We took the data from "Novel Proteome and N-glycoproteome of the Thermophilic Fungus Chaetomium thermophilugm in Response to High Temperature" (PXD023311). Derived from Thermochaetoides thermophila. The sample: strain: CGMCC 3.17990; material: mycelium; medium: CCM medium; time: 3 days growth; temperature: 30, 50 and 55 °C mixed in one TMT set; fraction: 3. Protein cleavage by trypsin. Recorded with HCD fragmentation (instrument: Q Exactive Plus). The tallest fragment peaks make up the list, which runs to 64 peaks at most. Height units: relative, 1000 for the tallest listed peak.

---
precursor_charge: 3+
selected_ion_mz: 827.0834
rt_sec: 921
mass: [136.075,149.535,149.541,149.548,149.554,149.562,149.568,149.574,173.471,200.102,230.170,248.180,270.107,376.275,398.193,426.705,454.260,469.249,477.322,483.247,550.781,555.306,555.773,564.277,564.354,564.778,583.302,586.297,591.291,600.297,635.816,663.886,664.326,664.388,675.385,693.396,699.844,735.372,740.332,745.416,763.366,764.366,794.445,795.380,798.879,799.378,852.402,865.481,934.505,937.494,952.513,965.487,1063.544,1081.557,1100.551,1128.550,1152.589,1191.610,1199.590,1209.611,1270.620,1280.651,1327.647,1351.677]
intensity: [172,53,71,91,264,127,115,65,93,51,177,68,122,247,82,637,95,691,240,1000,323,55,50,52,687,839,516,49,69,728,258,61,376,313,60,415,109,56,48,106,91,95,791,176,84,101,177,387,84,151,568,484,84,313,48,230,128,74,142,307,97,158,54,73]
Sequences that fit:
#1 [TMT6plex]-SHEPDGLYAAGAESATESTK[TMT6plex] | 0.99
Precursor mass error: +0.1 ppm | Share of listed intensity explained: 81% | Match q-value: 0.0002 | Source protein: Serine-threonine rich protein (CTHT_0037230, G0S7W5) | Protein positions: 291-310 | Taxon: Chaetomium thermophilum | Residues whose order the peaks leave open: S1-H2, P4-D5
Annotated peaks:
| m/z | ion |
|---|---|
| 136.08 | imm Y |
| 200.10 | int. AAG |
| 230.17 | whole tag |
| 270.11 | int. PDG |
| 376.28 | y1 |
| 398.19 | b5++ |
| 426.71 | b6++ |
| 454.26 | b2 |
| 477.32 | y2 |
| 483.25 | b7++ |
| 555.31 | a3 |
| 555.77 | b8-H2O++ |
| 564.35 | y3 |
| 564.78 | b8++ |
| 583.30 | b3 |
| 591.29 | b9-H2O++ |
| 600.30 | b9++ |
| 635.82 | b10++ |
| 664.33 | b11++ |
| 675.39 | y4-H2O |
| 693.40 | y4 |
| 699.84 | b12++ |
| 764.37 | b13++ |
| 794.45 | y5 |
| 795.38 | b5 |
| 798.88 | b14-H2O++ |
| 799.38 | b14-H2O++ iso1 |
| 852.40 | b6 |
| 865.48 | y6 |
| 934.51 | y7-H2O |
| 937.49 | a7 |
| 952.51 | y7 |
| 965.49 | b7 |
| 1063.54 | y8-H2O |
| 1081.56 | y8 |
| 1100.55 | a8 |
| 1128.55 | b8 |
| 1152.59 | y9 |
| 1191.61 | y10-H2O |
| 1199.59 | b9 |
| 1209.61 | y10 |
| 1270.62 | b10 |
| 1280.65 | y11 |
| 1327.65 | b11 |
| 1351.68 | y12 |